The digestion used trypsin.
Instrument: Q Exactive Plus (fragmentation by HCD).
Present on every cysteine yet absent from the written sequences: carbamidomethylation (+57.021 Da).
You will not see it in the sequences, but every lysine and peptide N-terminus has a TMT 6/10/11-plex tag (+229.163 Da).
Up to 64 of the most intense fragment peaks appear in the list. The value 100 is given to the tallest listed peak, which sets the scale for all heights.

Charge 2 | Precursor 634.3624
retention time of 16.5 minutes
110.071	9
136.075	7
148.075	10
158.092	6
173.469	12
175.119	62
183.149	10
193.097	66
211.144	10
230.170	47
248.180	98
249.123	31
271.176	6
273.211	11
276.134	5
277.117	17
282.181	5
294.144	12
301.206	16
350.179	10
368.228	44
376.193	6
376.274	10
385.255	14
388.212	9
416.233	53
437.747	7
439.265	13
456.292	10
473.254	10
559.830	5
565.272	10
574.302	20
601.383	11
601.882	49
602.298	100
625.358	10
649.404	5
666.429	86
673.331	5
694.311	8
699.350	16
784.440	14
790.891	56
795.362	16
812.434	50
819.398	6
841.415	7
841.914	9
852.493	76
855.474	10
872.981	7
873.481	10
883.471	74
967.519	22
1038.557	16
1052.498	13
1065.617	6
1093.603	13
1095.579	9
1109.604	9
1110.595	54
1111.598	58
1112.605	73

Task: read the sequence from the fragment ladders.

Charge 2+ and m/z 634.3624 put the neutral mass of the precursor at 1266.710 Da.

Here is the y series, read from the C-terminus and starting from water plus a proton (19.018):
y1 175.119: +156.101 = R
y3 385.255: +210.136 = tentatively L/I + P, order unknown
y4 456.292: +71.037 = A
y6 666.429: +210.137 = tentatively L/I + P, order unknown
y ion 852.493: +186.064 = tentatively W, or A + D, or E + G, order unknown
y ion 967.519: +115.026 = D
From the last y ion to the whole peptide (MH+): 300.20 = A with the terminal +229.16

Reading from the N-terminal end, the b series starts at a proton (1.007):
b1 301.206: +300.199 = A with the terminal +229.16
b2 416.233: +115.027 = D
b3 473.254: +57.021 = G
b4 602.298: +129.044 = E
b5 699.350: +97.052 = P
b6 812.434: +113.084 = L/I
b7 883.471: +71.037 = A
b9 1093.603: +210.132 = tentatively L/I + P, order unknown
Delta mass, final b ion to full peptide (MH+ minus water): 156.10 = R

Partial sequence: ADGEPLA<gap 210.132>R. Any L could be I.

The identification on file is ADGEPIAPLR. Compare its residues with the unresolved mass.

210.132 = PL (calculated 210.137)
Peptide mass: 1266.713 Da (calculated).

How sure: 0.99
Peak identities:
mz,ion
158.092,y1-NH3+
175.119,y1+
183.149,internal PI-CO
211.144,internal PI
230.170,tag ion
271.176,y2-NH3+
273.211,a1+
282.181,internal PIA
301.206,b1+
368.228,y3-NH3+
385.255,y3+
416.233,b2+
439.265,y4-NH3+
456.292,y4+
473.254,b3+
574.302,a4+
602.298,b4+
625.358,p-H2O++
649.404,y6-NH3+
666.429,y6+
699.350,b5+
784.440,a6+
812.434,b6+
852.493,y8+
855.474,a7+
883.471,b7+
967.519,y9+
1065.617,a9+
1093.603,b9+